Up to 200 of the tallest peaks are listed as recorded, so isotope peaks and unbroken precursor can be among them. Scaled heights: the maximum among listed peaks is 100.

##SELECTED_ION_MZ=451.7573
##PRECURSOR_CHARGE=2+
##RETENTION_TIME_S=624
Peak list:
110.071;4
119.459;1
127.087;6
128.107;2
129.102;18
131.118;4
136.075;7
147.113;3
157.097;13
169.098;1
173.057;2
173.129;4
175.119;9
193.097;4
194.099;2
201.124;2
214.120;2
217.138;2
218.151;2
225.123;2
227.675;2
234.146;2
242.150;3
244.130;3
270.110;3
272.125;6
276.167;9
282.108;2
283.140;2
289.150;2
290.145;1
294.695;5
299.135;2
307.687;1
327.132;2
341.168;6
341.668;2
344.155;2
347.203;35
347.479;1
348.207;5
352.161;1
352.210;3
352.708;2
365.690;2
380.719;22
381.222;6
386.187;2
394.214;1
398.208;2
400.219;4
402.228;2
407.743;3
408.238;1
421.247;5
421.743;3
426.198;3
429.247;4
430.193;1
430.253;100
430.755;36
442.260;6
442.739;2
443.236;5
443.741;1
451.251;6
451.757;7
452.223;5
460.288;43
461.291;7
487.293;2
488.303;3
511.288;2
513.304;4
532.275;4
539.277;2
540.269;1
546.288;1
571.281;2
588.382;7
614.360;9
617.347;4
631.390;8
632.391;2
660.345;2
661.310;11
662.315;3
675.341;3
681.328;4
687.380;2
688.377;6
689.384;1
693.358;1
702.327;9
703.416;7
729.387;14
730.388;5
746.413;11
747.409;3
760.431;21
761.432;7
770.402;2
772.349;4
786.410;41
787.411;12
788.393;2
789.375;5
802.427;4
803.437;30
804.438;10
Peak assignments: a2 at 129.102, b2 at 157.097, int GD at 173.057, y1 at 175.119, a3 at 244.130, b3 at 272.125, y2 at 276.167, y5-17(2+) at 307.687, int GDK[+43.0058] at 344.155, y3 at 347.203, y3+i at 348.207, int DK[+43.0058]I at 400.219, b4-17 at 426.198, parent(2+) at 451.757, y4 at 460.288, y4+i at 461.291, b5-17 at 539.277, y5-17 at 614.360, y5 at 631.390, y5+i at 632.391, y6-17 at 729.387, y6-17+i at 730.388, y6 at 746.413, y7-17 at 786.410, y7-17+i at 787.411, y7 at 803.437, y7+i at 804.438
Proposed peptides:
* VGDK[+43.0058]IATR (confidence 90%)
Chemical formula: C37H67N13O13 | Theoretical neutral mass: 901.4981 Da | Explained intensity: 42% | Bond coverage: 7 of 7 | Neutral mass: 901.500 Da | Residues the ladder does not order: none

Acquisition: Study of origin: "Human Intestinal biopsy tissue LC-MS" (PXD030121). Organism: Homo sapiens. Conditions of this sample: material: colon biopsy tissue; clinical group: severe ulcerative colitis; treatment: none (no infliximab history). Protease: trypsin. The fragmentation method was HCD, and the measurements were made on Orbitrap Exploris 480.